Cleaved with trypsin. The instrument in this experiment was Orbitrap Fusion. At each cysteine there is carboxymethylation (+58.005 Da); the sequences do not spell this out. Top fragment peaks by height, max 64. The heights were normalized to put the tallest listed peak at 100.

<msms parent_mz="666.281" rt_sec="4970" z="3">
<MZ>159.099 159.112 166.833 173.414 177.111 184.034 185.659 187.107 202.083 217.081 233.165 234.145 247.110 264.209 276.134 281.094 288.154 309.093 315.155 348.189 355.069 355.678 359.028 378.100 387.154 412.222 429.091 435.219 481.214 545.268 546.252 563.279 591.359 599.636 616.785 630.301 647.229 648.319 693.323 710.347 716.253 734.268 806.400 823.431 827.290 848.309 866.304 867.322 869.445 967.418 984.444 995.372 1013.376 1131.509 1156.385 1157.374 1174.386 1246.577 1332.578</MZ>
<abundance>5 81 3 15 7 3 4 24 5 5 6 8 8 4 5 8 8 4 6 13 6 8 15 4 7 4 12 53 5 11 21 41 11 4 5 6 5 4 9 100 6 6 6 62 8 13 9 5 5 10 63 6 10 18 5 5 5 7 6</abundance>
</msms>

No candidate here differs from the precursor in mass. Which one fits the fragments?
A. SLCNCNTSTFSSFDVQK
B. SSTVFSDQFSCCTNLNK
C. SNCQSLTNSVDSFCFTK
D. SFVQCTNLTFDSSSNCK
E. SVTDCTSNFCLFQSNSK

Choice E (SVTDCTSNFCLFQSNSK). Matched b and y ions stand at 1 for A, 0 for B, 1 for C, 0 for D and 16 for E.

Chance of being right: 0.99
Ions assigned:
mz,ion
710.347,y6+
159.112,a2+
984.444,y8+
823.431,y7+
435.219,y4+
563.279,y5+
187.107,b2+
546.252,y5-NH3+
1131.509,y9+
848.309,b8-H2O+
348.189,y3+
545.268,y5-H2O+
1013.376,b9+
967.418,y8-NH3+
693.323,y6-NH3+
866.304,b8+
288.154,b3+
234.145,y2+
355.678,y6++
281.094,FC-CO internal
734.268,b7-H2O+
1332.578,y11+
806.400,y7-NH3+
995.372,b9-H2O+
202.083,SN internal
1174.386,b10+
276.134,FQ internal
1157.374,b10-NH3+
647.229,b6-H2O+
217.081,TD internal
1156.385,b10-H2O+
309.093,FC internal
412.222,y7++